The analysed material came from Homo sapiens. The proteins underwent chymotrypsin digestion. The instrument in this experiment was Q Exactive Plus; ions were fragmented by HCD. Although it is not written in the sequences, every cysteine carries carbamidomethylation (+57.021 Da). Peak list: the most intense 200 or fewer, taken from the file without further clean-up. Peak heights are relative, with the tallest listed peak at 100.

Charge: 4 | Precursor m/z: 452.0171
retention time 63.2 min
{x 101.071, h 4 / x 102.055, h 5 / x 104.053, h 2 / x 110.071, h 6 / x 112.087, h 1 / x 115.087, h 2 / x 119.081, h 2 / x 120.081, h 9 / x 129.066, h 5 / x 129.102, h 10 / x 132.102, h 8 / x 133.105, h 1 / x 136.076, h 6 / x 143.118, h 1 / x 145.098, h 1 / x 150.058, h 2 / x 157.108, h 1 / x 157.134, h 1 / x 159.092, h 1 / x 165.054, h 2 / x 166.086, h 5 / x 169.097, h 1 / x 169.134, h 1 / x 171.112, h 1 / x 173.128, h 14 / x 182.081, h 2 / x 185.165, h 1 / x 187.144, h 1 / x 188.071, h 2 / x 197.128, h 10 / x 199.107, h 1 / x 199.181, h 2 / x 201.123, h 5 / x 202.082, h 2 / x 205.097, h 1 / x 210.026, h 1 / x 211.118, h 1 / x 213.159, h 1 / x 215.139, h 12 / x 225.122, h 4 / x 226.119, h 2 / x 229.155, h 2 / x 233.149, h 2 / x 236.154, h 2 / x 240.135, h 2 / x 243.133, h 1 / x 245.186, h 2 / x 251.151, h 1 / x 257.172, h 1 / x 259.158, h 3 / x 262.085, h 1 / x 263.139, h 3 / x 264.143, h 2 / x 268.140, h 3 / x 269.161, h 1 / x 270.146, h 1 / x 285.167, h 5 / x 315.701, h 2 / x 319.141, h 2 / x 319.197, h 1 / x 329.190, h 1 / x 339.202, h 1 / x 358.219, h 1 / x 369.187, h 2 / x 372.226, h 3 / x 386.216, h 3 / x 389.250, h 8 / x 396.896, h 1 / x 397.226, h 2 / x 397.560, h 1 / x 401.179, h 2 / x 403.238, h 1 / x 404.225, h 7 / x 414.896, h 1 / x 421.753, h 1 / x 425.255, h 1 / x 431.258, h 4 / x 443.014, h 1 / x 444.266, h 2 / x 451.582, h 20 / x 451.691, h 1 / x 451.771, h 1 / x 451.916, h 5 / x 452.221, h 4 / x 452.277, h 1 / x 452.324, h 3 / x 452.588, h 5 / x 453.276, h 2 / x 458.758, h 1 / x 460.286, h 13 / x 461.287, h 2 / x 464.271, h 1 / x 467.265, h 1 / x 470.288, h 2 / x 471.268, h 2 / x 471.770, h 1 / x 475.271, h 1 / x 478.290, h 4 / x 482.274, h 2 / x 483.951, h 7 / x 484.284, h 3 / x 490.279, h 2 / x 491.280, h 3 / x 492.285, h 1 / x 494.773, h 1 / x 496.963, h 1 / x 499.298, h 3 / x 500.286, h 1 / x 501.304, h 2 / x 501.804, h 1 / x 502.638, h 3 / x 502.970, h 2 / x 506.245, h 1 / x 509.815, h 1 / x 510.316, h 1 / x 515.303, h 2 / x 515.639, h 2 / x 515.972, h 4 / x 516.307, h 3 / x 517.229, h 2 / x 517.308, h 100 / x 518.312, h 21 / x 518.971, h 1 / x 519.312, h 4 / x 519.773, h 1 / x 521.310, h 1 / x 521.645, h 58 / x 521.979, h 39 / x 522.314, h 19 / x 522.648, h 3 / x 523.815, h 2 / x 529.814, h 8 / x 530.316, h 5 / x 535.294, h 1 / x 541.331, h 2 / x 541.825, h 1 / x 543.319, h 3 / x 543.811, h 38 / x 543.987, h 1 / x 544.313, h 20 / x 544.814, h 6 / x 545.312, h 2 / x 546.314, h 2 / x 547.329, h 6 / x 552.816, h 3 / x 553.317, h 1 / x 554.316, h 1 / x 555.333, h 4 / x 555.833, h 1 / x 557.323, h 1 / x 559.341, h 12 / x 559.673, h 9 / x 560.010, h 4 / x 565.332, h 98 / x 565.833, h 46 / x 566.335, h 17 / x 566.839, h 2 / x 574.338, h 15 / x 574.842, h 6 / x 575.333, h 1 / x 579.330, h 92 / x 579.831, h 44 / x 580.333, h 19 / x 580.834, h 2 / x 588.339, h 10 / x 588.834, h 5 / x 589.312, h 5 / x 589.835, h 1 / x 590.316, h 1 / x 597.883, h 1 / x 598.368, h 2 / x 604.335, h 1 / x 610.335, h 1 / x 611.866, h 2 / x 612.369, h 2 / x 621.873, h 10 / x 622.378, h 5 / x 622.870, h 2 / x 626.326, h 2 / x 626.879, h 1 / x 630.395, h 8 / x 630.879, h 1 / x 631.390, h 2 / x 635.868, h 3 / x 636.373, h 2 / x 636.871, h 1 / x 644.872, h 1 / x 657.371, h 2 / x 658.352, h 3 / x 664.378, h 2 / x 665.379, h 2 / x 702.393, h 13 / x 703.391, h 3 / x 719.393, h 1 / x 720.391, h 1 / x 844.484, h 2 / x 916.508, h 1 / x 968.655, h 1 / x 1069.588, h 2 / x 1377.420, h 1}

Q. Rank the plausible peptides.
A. ELGPRGIRPAGALGARTL, 99%

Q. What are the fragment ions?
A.
132.102 → y1 +L
233.149 → y2 +T
389.250 → y3 +R
460.286 → y4 +A
517.308 → y5 +G
259.158 → y5^2+
630.395 → y6 +L
315.701 → y6^2+
541.825 → y11^2+
598.368 → y12^2+ +I
626.879 → y13^2+ +G
470.288 → y14^3+ +R
502.638 → y15^3+ +P
521.645 → y16^3+ +G
559.341 → y17^3+ +L
243.133 → b2 +EL
610.335 → b6
552.816 → b11^2+
588.339 → b12^2+ +A
644.872 → b13^2+ +L
372.226 → y3-NH3
499.298 → y5-H2O
500.286 → y5-NH3
225.122 → b2-H2O
535.294 → b5-H2O
431.258 → b8-H2O^2+
515.303 → b10-H2O^2+
543.811 → b11-H2O^2+
579.330 → b12-H2O^2+
635.868 → b13-H2O^2+
664.378 → b14-H2O^2+
102.055 → a1
215.139 → a2
101.071 → AG-CO internal
129.066 → AG internal
143.118 → LG-CO internal
169.097 → PA internal
171.112 → LG internal
226.119 → PAG internal
285.167 → GAR internal
386.216 → GART internal
112.087 → Imm-R-NH3
133.105 → y1 iso1
461.287 → y4 iso1
502.970 → y15^3+ iso1
518.312 → y5 iso1
519.312 → y5 iso2
521.979 → y16^3+ iso1
522.314 → y16^3+ iso2
522.648 → y16^3+ iso3
544.313 → b11-H2O^2+ iso1
544.814 → b11-H2O^2+ iso2
545.312 → b11-H2O^2+ iso3
553.317 → b11^2+ iso1
559.673 → y17^3+ iso1
560.010 → y17^3+ iso2
579.831 → b12-H2O^2+ iso1
580.333 → b12-H2O^2+ iso2
580.834 → b12-H2O^2+ iso3
636.373 → b13-H2O^2+ iso1
636.871 → b13-H2O^2+ iso2

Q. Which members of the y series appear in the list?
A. y1, y2, y3, y4, y5, y6, y11, y12, y13, y14, y15, y16 and y17.